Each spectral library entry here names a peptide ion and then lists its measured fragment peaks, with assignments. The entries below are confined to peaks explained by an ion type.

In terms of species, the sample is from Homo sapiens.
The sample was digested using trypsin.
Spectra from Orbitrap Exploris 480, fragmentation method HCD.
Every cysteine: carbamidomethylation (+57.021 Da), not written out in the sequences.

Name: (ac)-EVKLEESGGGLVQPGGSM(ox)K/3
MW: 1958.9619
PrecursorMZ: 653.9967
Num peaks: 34
101.071 11 imm(Q)
129.102 6 y1-H2O
147.113 10 y1
230.150 7 y2-CH4SO
294.149 4 y2
296.641 12 y6++
351.666 10 y7-H2O++
363.167 32 y3-H2O
431.228 58 y5-CH4SO
438.202 4 y4
458.240 100 y9-NH3++
486.243 5 b9++
495.225 6 y5
514.755 9 b10++
571.297 4 b11++
574.267 8 y6-H2O
592.276 91 y6
623.351 4 b5-H2O
641.362 7 b5
656.342 4 y7-CH4SO
702.325 9 y7-H2O
703.307 21 y7-NH3
720.336 10 y7
755.408 9 y8-CH4SO
770.406 11 b6
819.405 19 y8
914.464 5 b8
971.484 6 b9
1010.493 9 b10-H2O
1028.501 69 b10
1113.590 16 a11
1141.584 44 b11
1212.662 7 a12
1240.653 14 b12
Confidence: 99%

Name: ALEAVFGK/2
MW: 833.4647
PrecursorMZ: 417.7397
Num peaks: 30
102.055 4 imm(E)
120.081 12 imm(F)
129.102 9 y1-H2O
130.086 4 y1-NH3
143.118 1 internal-AV-CO
147.113 7 y1
157.134 100 a2
171.113 2 internal-AV
173.092 2 internal-EA-CO
183.076 2 internal-EA-H2O
185.129 28 b2
186.124 3 y2-H2O
201.087 11 internal-EA
204.134 26 y2
215.139 6 internal-LE-CO
219.149 1 internal-VF-CO
243.134 5 internal-LE
247.144 1 internal-VF
282.145 3 internal-EAV-H2O
300.155 11 internal-EAV
314.171 4 b3
333.192 1 y3-H2O
351.203 43 y3
382.221 2 y7++
447.224 2 internal-EAVF
450.271 11 y4
521.308 21 y5
632.340 11 y6-H2O
650.351 49 y6
763.434 3 y7
Confidence: 99%

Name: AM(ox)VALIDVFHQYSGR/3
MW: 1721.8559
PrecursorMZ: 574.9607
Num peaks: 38
101.071 9 imm(Q)
110.071 24 imm(H)
120.081 30 imm(F)
136.076 9 imm(Y)
155.081 22 b2-CH4SO
158.093 8 y1-NH3
175.119 10 y1
219.080 100 b2
254.150 12 b3-CH4SO
284.197 22 internal-VAL
290.153 5 a3
298.212 6 internal-ALI
318.148 34 b3
319.173 11 y3
328.187 10 internal-IDV
342.202 20 internal-LID
374.180 27 y6++
389.186 13 b4
413.242 11 internal-ALID
447.714 15 y7++
482.236 29 y4
497.248 23 y8++
553.626 14 p-CH4SO+++
553.962 21 p-CH4SO+++ isotope
554.763 31 y9++
593.269 8 y5-NH3
610.293 50 y5
611.303 64 y10++
615.351 13 b6
667.846 32 y11++
703.366 52 y12++
747.354 67 y6
752.898 24 y13++
894.421 71 y7
993.490 25 y8
1108.518 63 y9
1221.604 26 y10
1334.687 7 y11
Confidence: 99%